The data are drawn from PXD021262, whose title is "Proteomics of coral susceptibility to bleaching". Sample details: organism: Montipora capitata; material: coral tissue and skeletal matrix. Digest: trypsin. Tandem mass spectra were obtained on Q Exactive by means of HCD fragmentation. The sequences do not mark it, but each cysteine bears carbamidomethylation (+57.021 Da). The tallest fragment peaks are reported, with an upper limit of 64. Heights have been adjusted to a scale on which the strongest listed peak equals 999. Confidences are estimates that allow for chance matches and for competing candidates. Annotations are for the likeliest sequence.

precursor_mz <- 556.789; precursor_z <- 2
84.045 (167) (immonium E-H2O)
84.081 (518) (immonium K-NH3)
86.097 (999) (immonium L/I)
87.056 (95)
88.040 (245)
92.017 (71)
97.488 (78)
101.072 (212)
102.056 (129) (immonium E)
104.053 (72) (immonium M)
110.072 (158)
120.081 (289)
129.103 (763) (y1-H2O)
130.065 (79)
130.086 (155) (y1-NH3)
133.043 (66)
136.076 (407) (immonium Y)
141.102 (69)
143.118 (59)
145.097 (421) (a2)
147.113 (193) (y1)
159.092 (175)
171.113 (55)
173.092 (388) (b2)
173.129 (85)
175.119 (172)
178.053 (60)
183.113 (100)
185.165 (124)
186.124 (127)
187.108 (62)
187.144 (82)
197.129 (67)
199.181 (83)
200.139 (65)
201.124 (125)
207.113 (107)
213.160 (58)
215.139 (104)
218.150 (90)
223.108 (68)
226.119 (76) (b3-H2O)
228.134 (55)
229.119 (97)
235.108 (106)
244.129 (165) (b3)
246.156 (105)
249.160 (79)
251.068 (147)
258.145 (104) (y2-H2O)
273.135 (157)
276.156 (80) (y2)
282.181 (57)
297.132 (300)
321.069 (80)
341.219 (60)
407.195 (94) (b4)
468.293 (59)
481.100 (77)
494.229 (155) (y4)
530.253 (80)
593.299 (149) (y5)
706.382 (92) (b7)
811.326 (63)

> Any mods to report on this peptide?
No, there is none to report.

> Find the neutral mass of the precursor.
First m/z − 1.00728, then × 2: 1111.563 Da.

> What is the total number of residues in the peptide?
Residues: 10.

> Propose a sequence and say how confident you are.
TAAYIVSMEK (confidence 99%)

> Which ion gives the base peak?
Peak m/z 86.097 -> immonium L/I: the immonium ion of leucine or isoleucine.

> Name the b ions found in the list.
b2, b3, b4 and b7.

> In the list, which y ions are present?
y1, y2, y4 and y5.

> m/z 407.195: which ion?
The peak at m/z 407.195 comes from b4, that is, the first 4 residues (TAAY), charge 1+.